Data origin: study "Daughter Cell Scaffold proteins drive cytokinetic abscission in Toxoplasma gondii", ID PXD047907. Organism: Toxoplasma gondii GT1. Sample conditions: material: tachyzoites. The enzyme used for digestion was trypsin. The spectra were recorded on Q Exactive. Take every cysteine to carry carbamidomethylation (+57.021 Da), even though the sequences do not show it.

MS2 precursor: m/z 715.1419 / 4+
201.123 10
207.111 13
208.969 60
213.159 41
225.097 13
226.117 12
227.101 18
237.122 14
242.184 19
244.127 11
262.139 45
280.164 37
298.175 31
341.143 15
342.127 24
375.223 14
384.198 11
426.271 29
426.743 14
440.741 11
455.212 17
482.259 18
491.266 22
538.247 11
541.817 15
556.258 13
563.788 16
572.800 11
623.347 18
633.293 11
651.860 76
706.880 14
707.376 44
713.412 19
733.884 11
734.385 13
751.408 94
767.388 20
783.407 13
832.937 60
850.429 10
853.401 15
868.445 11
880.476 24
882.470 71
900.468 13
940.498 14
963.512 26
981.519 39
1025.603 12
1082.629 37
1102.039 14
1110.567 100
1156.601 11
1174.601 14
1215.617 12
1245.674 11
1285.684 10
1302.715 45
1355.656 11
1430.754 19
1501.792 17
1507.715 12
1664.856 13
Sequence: IVPSIKPEDLTYAQGYGGVRPQLIDK (prob. 99%)
Molecular formula: C130H209N33O39
Calculated monoisotopic mass: 2856.5385 Da
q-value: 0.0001
Neutral mass: 2856.538 Da
Residues whose order the peaks leave open: I1-V2, P3-I5, P7-T11, G18-R20, P21-L23, D25-K26
Assignments:
y20 2+	1110.567
y14 2+	751.408
y12 2+	651.860
y24 3+	882.470
y15 2+	832.937
y2	262.139
y12	1302.715
y13-NH3 2+	707.376
b2	213.159
y10	1082.629
internal-PSI-H2O	280.164
internal-PSI	298.175
internal-PSIK	426.271
internal-PED	342.127
y13	1430.754
y6	713.412
internal-IK	242.184
internal-PE	227.101
y11 2+	623.347
internal-PEDL	455.212
y14	1501.792
y10 2+	541.817
y20-NH3 2+	1102.039
y21 2+	1174.601
y13-H2O 2+	706.880
y3	375.223
y7-NH3 2+	426.743
y21 3+	783.407
y15	1664.856
internal-PEDLT	556.258
y9	1025.603
internal-PQ	226.117
y11	1245.674
y2-H2O	244.127
internal-SI	201.123
y12-NH3	1285.684